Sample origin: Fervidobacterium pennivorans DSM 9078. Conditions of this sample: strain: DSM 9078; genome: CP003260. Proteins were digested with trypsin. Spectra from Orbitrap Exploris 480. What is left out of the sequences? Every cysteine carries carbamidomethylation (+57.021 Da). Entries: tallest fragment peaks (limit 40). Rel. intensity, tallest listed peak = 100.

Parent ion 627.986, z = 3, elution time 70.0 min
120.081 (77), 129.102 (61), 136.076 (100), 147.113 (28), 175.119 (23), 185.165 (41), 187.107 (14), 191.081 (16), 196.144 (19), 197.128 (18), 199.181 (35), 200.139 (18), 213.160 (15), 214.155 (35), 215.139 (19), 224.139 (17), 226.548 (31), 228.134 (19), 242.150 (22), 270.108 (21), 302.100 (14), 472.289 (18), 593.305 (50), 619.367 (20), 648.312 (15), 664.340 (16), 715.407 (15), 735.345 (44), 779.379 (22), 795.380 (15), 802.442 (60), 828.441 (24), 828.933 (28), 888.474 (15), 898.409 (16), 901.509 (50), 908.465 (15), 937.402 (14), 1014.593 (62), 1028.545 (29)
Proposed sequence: LVSDM[Oxidation]DALILMAPPHDK (confidence 0.90)
Modified residues: oxidation on M5 | Taxon: Fervidobacterium pennivorans
Assigned peaks: 129.102: y1-H2O+ | 147.113: y1+ | 185.165: a2+ | 213.160: b2+ | 593.305: y5+ | 664.340: y6+ | 795.380: y7+ | 908.465: y8+